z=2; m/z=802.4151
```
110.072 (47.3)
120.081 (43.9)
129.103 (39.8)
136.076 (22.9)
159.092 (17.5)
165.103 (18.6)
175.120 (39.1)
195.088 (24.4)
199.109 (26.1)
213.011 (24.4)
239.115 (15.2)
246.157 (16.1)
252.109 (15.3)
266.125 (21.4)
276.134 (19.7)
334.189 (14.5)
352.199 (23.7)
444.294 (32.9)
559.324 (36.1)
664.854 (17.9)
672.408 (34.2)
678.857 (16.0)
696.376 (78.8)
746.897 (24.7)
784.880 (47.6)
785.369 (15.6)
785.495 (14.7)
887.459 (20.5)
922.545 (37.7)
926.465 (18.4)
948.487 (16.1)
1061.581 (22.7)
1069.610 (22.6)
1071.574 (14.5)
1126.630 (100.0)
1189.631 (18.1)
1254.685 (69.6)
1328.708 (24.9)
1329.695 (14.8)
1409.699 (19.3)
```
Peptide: FQSGDFHIIN(+0.98)GVLR [98%]
Modified residues: deamidation on N10 | Formula: C73H110N20O21 | Monoisotopic mass: 1602.8154 Da | Error: +0.1 ppm | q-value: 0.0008 | Protein match: Exportin-2 (cse1l, Q7SZC2) | Residues: 138-151 | Precursor neutral mass: 1602.816 Da
Peak assignments: 110.072 (Imm-H), 120.081 (Imm-F), 175.120 (y1), 276.134 (b2), 444.294 (y4), 559.324 (y5), 664.854 (y12 2+), 672.408 (y6), 785.495 (y7), 922.545 (y8), 1069.610 (y9), 1328.708 (y12)

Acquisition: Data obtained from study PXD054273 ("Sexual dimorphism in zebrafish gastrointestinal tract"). The material is from Danio rerio. Sample details: material: gastrointestinal tract. Proteins were subjected to digestion with trypsin. Fragmentation was carried out by HCD, with Q Exactive HF as the instrument.